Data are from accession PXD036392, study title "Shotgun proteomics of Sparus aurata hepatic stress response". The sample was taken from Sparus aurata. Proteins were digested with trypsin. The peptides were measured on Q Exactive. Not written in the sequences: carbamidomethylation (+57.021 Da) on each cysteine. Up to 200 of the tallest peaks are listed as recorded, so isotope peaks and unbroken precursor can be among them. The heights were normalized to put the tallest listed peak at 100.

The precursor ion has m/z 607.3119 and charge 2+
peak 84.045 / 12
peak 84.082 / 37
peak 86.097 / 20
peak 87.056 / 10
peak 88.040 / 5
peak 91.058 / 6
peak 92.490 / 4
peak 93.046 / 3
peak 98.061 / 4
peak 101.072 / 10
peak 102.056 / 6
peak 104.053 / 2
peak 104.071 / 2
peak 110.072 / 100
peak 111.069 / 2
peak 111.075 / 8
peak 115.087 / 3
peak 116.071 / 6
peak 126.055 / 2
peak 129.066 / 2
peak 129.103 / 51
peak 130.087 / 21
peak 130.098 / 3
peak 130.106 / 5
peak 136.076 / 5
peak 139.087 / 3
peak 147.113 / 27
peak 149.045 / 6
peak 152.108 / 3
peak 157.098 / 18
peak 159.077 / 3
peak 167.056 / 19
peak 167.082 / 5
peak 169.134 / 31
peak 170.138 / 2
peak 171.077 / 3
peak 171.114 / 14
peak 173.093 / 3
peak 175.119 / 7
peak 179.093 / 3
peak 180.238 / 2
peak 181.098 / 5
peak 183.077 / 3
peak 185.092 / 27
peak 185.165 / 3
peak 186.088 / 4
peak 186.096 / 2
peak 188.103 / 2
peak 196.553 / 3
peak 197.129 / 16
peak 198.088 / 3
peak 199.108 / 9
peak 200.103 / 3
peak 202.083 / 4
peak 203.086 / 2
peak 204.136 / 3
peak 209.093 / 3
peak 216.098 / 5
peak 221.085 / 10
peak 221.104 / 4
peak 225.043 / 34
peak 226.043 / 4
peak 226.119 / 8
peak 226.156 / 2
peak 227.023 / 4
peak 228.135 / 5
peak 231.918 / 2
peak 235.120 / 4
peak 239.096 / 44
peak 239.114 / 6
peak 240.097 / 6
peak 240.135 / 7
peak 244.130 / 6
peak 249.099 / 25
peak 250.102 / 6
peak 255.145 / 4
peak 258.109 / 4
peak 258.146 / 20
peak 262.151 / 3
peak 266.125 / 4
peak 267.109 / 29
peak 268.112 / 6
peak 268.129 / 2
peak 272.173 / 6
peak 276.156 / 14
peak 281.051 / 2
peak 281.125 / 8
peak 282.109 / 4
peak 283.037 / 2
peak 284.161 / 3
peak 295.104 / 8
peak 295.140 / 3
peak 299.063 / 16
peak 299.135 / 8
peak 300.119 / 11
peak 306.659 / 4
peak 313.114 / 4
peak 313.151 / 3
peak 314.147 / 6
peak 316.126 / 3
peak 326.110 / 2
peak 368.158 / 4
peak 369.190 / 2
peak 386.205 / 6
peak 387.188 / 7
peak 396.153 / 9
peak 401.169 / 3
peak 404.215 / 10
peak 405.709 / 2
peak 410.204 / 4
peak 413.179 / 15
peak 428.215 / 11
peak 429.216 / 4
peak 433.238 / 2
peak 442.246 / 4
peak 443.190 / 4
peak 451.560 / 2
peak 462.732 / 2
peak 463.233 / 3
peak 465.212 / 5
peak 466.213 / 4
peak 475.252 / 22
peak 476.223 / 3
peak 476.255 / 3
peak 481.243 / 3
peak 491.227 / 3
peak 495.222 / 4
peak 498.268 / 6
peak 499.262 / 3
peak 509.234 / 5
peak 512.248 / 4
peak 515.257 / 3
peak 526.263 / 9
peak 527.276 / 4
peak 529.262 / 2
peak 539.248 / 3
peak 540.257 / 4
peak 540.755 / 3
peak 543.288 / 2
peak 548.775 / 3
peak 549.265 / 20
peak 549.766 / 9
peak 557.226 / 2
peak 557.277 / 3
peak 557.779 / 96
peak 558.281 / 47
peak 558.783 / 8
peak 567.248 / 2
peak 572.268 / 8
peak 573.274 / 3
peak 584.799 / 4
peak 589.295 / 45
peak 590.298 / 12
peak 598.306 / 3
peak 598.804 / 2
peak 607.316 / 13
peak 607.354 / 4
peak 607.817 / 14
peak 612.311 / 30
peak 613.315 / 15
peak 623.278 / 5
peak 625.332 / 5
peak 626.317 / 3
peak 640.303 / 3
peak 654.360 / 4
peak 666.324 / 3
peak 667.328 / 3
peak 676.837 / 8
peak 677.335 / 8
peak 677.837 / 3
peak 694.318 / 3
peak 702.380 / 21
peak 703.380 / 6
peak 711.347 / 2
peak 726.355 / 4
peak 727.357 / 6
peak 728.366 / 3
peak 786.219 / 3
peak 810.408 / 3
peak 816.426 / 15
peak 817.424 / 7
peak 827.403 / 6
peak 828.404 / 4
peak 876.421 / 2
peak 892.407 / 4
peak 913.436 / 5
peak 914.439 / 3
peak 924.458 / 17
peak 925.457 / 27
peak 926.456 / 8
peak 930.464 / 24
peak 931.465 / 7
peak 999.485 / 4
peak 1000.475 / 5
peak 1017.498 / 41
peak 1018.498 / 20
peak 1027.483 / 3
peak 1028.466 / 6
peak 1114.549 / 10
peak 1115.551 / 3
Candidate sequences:
1. VPSNNINAQEK [secure, 99%]
Modified residues: none | Formula: C50H84N16O19 | Theoretical neutral mass: 1212.6099 Da | Matched intensity: 48% | Cleavages seen: 10 of 10 | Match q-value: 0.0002 | Organism: Sparus aurata | Residues the ladder does not order: none
Peak labels: y1 = 147.113, y2 = 276.156, y3 = 404.215, y4 = 475.252, y5 = 589.295, y6 = 702.380, y7 = 816.426, y8 = 930.464, y9 = 1017.498, y10 = 1114.549, y10^2 = 557.779, b2 = 197.129, b3 = 284.161, b5 = 512.248, b6 = 625.332, b8 = 810.408, y1-18 = 129.103, y1-17 = 130.087, y2-18 = 258.146, y3-18 = 386.205, y3-17 = 387.188, y5-17 = 572.268, y8-17 = 913.436, y9-18 = 999.485, y9-17 = 1000.475, y10-18^2 = 548.775, y10-17^2 = 549.265, b5-17 = 495.222, a2 = 169.134, p-18^2 = 598.306, p^2 = 607.316, int(PSN-18) = 281.125, int(PSN) = 299.135, int(NAQ) = 314.147, int(SNN) = 316.126, int(PSNN) = 413.179, int(NAQE) = 443.190, int(PSNNI) = 526.263, int(PSNNIN) = 640.303, E-18 immonium = 84.045, K-17 immonium = 84.082, L/I immonium = 86.097, N immonium = 87.056, Q immonium = 101.072, E immonium = 102.056, y1-18 13C = 130.106, a2 13C = 170.138, y4 13C = 476.255, y10-17^2 13C = 549.766, y10^2 13C = 558.281, y10^2 13C2 = 558.783, y5-17 13C = 573.274, y5 13C = 590.298, p-18^2 13C = 598.804, p^2 13C = 607.817, y6 13C = 703.380, y7 13C = 817.424, y8-17 13C = 914.439, y8 13C = 931.465, y9 13C = 1018.498, y10 13C = 1115.551